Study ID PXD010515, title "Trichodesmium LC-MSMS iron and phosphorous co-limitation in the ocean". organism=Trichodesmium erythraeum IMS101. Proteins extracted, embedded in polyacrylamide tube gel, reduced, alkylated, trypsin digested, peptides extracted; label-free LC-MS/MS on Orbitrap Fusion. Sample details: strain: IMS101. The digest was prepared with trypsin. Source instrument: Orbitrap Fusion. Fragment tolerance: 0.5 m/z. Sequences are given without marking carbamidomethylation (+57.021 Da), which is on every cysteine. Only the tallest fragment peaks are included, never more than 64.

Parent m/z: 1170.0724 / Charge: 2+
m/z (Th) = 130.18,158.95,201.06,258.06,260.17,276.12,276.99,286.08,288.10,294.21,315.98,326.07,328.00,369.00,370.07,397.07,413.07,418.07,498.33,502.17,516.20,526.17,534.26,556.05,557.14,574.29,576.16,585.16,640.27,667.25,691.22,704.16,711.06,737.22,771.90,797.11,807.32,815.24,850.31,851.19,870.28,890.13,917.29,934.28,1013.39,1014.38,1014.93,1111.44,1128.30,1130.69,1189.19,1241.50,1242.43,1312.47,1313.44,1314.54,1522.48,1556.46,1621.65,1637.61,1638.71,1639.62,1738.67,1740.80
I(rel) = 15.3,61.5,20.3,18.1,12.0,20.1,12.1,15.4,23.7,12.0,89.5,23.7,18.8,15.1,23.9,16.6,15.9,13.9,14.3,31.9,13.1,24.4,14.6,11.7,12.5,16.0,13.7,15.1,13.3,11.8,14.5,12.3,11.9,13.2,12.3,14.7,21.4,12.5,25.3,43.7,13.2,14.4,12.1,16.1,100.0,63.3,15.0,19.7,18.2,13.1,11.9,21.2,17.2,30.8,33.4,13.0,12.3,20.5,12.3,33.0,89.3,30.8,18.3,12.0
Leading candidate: WEWVTPEVALDYPLNSYTR (99%)
Modifications: none; Calculated mass: 2338.1270 Da; Error: +1.4 ppm; Matched intensity: 39%; Bonds covered: 12 of 18; Protein: NUDIX hydrolase (Tery_1319, Q116D2); Species: Trichodesmium erythraeum; Residues the ladder does not order: W1-E2, P6-V8, P13-L14, S16-Y17, T18-R19
Peak labels: 258.06 -> y2-H2O; 276.12 -> y2; 288.10 -> a2; 315.98 -> b2; 502.17 -> b3; 526.17 -> y4; 640.27 -> y5; 850.31 -> y7; 1013.39 -> y8; 1014.38 -> y8 13C; 1111.44 -> y9-NH3; 1128.30 -> y9; 1241.50 -> y10; 1242.43 -> y10 13C; 1312.47 -> y11; 1637.61 -> y14; 1738.67 -> y15